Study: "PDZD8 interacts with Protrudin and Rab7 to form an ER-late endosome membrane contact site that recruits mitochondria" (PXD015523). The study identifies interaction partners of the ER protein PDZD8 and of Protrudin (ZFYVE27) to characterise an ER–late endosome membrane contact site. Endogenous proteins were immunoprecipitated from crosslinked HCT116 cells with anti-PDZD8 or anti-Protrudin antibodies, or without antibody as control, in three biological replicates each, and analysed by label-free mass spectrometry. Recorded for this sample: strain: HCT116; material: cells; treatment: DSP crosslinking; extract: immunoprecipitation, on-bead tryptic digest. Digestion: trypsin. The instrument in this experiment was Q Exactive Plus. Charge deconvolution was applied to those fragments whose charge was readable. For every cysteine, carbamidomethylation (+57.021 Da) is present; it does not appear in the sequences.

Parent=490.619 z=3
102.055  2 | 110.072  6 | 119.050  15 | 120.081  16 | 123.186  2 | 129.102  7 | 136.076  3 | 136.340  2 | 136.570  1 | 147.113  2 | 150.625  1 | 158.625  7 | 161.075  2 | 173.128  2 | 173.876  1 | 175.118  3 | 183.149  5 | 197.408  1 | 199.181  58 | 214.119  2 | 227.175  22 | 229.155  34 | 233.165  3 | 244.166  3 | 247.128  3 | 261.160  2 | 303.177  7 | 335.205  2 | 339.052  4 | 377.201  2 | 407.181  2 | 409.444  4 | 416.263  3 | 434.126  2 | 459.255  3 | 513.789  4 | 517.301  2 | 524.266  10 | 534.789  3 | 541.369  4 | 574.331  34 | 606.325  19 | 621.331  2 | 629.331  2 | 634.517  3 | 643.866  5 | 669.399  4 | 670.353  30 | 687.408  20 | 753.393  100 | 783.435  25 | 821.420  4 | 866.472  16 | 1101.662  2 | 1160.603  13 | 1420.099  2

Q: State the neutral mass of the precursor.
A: 1468.835 Da, from (m/z − 1.00728) × 3.

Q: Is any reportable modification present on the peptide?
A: No, there is none to report.

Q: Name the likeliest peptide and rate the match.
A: {"ARLEEAILGTIGAR": "near certain"}

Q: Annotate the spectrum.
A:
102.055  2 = immonium E | 110.072  6 = ? | 119.050  15 = ? | 120.081  16 = ? | 123.186  2 = ? | 129.102  7 = ? | 136.076  3 = ? | 136.340  2 = ? | 136.570  1 = ? | 147.113  2 = ? | 150.625  1 = ? | 158.625  7 = ? | 161.075  2 = ? | 173.128  2 = ? | 173.876  1 = ? | 175.118  3 = y1 | 183.149  5 = ? | 197.408  1 = ? | 199.181  58 = ? | 214.119  2 = ? | 227.175  22 = ? | 229.155  34 = ? | 233.165  3 = ? | 244.166  3 = ? | 247.128  3 = ? | 261.160  2 = ? | 303.177  7 = y3 | 335.205  2 = y7-H2O(2+) | 339.052  4 = ? | 377.201  2 = ? | 407.181  2 = ? | 409.444  4 = ? | 416.263  3 = y4 | 434.126  2 = ? | 459.255  3 = ? | 513.789  4 = ? | 517.301  2 = y5 | 524.266  10 = ? | 534.789  3 = ? | 541.369  4 = ? | 574.331  34 = y6 | 606.325  19 = ? | 621.331  2 = ? | 629.331  2 = ? | 634.517  3 = ? | 643.866  5 = ? | 669.399  4 = y7-H2O | 670.353  30 = b6 | 687.408  20 = y7 | 753.393  100 = ? | 783.435  25 = b7 | 821.420  4 = ? | 866.472  16 = ? | 1101.662  2 = ? | 1160.603  13 = ? | 1420.099  2 = ?

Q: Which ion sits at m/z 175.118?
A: The peak at m/z 175.118 is assigned to y1, which represents the last residue (R), charge 1+.